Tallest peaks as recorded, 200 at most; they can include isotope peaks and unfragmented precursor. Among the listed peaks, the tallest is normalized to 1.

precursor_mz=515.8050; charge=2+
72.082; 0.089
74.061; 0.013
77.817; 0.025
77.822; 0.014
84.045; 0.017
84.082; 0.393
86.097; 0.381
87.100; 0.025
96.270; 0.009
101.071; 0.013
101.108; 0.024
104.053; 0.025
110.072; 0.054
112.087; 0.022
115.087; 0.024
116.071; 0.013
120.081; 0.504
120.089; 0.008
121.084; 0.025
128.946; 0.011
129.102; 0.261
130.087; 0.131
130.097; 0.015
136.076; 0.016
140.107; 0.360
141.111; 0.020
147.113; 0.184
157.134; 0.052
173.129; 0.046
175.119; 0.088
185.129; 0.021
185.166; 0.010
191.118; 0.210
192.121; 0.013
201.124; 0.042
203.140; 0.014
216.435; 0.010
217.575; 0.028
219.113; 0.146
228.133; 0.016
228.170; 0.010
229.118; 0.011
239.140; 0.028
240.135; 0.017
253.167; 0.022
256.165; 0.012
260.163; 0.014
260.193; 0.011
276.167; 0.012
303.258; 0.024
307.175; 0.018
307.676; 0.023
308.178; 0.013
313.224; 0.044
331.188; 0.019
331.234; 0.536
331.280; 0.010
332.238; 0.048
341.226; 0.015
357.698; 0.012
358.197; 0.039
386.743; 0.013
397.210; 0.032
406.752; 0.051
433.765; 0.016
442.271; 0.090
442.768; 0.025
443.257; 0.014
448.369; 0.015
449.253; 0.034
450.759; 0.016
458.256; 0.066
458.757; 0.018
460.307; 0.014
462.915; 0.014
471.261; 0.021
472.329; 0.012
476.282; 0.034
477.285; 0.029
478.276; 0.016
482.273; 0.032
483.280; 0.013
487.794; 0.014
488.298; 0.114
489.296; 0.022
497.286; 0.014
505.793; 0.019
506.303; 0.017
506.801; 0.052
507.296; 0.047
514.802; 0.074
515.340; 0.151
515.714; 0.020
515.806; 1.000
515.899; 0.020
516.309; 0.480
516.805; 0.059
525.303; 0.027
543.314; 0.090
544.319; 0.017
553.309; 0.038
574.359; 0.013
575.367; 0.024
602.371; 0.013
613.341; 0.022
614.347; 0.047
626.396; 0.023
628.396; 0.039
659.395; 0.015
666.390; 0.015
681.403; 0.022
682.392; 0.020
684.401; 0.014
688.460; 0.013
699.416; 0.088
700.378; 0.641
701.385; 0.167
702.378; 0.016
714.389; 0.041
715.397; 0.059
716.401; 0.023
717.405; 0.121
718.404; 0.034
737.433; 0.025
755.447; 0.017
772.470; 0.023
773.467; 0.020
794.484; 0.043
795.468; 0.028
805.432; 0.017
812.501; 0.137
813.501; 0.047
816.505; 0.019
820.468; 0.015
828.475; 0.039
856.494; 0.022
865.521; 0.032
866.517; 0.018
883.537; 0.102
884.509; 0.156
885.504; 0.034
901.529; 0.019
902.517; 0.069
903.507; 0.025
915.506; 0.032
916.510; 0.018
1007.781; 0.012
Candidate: FAIRPDK(prop)K (confidence 90%)
Precursor mass error: -1.6 ppm
Explained intensity: 68%
Bonds covered: 6 of 7
From protein: NADH-cytochrome b5 reductase 3 (CYB5R3, P00387)
Location: 157-164
Measured neutral mass: 1029.595 Da
Identified fragments: 84.08 Imm-K-NH3 | 86.10 Imm-L/I | 87.10 Imm-L/I iso1 | 101.11 Imm-K | 112.09 Imm-R-NH3 | 120.08 Imm-F | 121.08 Imm-F iso1 | 129.10 y1-H2O | 130.09 y1-NH3 | 147.11 y1 | 157.13 internal AI-CO | 185.13 internal AI | 191.12 a2 | 192.12 a2 iso1 | 219.11 b2 | 313.22 y2-H2O | 331.23 y2 | 332.24 y2 iso1 | 397.21 internal PDK(prop) | 406.75 y6²⁺ | 442.27 y7²⁺ | 442.77 y7²⁺ iso1 | 460.31 a4 | 482.27 internal IRPD | 483.28 internal IRPD iso1 | 488.30 b4 | 506.80 precursor-H2O²⁺ | 507.30 precursor-NH3²⁺ | 515.81 precursor²⁺ | 516.31 precursor²⁺ iso1 | 525.30 y4-H2O | 543.31 y4 | 544.32 y4 iso1 | 553.31 internal RPDK(prop) | 681.40 y5-H2O | 682.39 y5-NH3 | 699.42 y5 | 700.38 b6 | 701.39 b6 iso1 | 794.48 y6-H2O | 795.47 y6-NH3 | 812.50 y6 | 813.50 y6 iso1 | 865.52 y7-H2O | 866.52 y7-H2O iso1 | 883.54 y7

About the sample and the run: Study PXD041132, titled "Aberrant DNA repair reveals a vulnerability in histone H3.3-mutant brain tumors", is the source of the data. The sample originates from Homo sapiens. The protein sample was treated with trypsin for digestion. Precursors were fragmented using HCD; instrument: Q Exactive HF.